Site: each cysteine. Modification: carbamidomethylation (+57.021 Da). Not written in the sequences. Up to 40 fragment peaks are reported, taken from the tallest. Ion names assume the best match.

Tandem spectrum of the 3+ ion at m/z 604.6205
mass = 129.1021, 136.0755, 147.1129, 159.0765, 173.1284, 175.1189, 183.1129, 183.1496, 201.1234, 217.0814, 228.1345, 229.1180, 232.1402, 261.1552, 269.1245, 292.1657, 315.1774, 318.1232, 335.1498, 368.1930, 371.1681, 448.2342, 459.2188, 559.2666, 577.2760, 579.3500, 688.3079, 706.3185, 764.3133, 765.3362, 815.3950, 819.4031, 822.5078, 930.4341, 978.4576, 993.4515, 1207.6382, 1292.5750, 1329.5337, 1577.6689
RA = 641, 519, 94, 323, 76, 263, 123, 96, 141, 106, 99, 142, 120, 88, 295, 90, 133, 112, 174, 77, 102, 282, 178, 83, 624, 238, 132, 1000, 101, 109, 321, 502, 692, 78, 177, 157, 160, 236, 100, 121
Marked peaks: y5 (706.3185), y4 (577.2760), imm(Y) (136.0755), y6 (819.4031), y3 (448.2342), y1 (175.1189), y10 (1292.5750), y2 (335.1498), b8 (993.4515), b2 (229.1180), a2 (201.1234), y5-H2O (688.3079), y2-NH3 (318.1232), int. TD (217.0814), int. YK (292.1657), y4-H2O (559.2666), y7-NH3 (930.4341)
Call: LDYKTDEQLEELCR (confidence 99%)
Modified residues: only the fixed ones
Elemental formula: C76H122N20O29S
Monoisotopic mass: 1810.8407 Da
Bonds covered: 8 of 13
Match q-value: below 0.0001
Source protein: Eukaryotic translation initiation factor 2 subunit 1 (Q95W35)
Protein positions: 118-131
Taxon: Schistosoma mansoni
Residues the ladder does not order: L1-D2, Y3-K4, T5-Q8

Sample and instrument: Organism(s): Schistosoma mansoni. The sample: material: esophageal fragment; time: adult, 45 days after mouse infection. Proteins were subjected to digestion with trypsin.